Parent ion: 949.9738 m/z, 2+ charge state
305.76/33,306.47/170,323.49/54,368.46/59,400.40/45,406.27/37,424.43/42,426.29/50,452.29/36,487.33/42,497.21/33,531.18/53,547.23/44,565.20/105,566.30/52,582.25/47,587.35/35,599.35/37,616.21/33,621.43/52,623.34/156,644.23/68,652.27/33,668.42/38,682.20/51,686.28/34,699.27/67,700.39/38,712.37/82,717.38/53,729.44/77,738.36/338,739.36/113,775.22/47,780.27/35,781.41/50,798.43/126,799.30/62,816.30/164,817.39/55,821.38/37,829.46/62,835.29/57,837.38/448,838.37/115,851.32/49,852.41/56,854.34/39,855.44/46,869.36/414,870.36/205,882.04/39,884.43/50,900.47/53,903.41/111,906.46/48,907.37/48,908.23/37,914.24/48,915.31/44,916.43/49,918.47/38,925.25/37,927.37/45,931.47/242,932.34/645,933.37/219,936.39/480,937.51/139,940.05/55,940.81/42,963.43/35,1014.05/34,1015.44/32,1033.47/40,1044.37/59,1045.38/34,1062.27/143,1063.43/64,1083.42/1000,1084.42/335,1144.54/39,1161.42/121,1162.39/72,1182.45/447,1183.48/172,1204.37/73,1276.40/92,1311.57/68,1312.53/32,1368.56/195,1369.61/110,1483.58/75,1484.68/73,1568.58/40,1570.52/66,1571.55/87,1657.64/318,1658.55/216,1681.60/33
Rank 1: LQSSDGEVFVVDYEIAK
Confidence in the match: 99%
Elemental formula: C85H131N19O30
Calculated monoisotopic mass: 1897.9309 Da
Precursor error: +1.1 ppm
Protein: S-phase kinase-associated protein 1 (BEMITA_LOCUS3288, A0A9P0A462)
Location: 6-22
Precursor neutral mass: 1897.933 Da
Annotation: b5 531.18, y5 623.34, b7-H2O 699.27, b7-H2O isotope 700.39, y6 738.36, y6 isotope 739.36, b8 816.30, b8 isotope 817.39, y7 837.38, y7 isotope 838.37, y8-H2O 918.47, y8 936.39, y8 isotope 937.51, b9 963.43, b10-H2O 1044.37, b10 1062.27, b10 isotope 1063.43, y9 1083.42, y9 isotope 1084.42, b11-NH3 1144.54, b11 1161.42, b11 isotope 1162.39, y10 1182.45, y10 isotope 1183.48, b12 1276.40, y11 1311.57, y11 isotope 1312.53, y12 1368.56, y12 isotope 1369.61, y13 1483.58, y13 isotope 1484.68, b14 1568.58, y14 1570.52, y15 1657.64, y15 isotope 1658.55, b15 1681.60

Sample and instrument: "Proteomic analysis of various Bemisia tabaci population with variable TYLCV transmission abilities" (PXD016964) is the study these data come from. Biological source: Bemisia tabaci. Sample conditions: material: whole adult insects; medium: cotton seedlings. The proteins had been digested by trypsin. Run on LTQ Orbitrap Velos. MS2 resolution: low (0.5 m/z tolerance).